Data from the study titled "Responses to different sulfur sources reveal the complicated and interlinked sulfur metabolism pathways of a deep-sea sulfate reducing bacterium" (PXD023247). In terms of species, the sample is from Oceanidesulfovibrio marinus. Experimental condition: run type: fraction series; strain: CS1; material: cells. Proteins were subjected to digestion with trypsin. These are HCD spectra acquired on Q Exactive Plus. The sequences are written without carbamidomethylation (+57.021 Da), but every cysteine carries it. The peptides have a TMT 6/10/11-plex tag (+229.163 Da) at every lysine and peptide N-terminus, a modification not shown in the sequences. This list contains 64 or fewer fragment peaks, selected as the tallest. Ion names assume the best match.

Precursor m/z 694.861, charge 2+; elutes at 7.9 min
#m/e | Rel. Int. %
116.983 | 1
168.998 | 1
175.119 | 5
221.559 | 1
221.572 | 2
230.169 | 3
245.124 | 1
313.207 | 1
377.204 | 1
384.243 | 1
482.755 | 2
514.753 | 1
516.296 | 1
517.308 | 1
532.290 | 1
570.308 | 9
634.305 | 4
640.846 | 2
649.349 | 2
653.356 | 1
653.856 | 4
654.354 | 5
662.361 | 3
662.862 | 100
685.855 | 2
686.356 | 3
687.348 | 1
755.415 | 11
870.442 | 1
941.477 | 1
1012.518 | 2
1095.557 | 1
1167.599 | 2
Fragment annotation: 175.119 [y1], 517.308 [y5], 755.415 [y7], 870.442 [y8], 941.477 [y9], 1012.518 [y10], 377.204 [b1], 634.305 [b4], 514.753 [b8 2+], 245.124 [y2-NH3], 384.243 [b2-CH4SO], 570.308 [b4-CH4SO], 662.862 [p-CH4SO 2+], 685.855 [p-H2O 2+], 230.169 [intact tag], 686.356 [p-H2O 2+ M+1]
Proposed peptide: M[Oxidation]AADHTGVVSR
Confidence: very high, 99%
PTMs: oxidation on M1 | Formula: C54[13C]4H98N17[15N]O19S | Monoisotopic mass: 1387.7081 Da | Bonds covered: 7 of 10 | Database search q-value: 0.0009 | Source protein: Alkyl hydroperoxide reductase C (DQK91_12665, A0A6P1ZEE0) | Residues: 118-128 | Protein's organism: Oceanidesulfovibrio marinus | Neutral mass: 1387.707 Da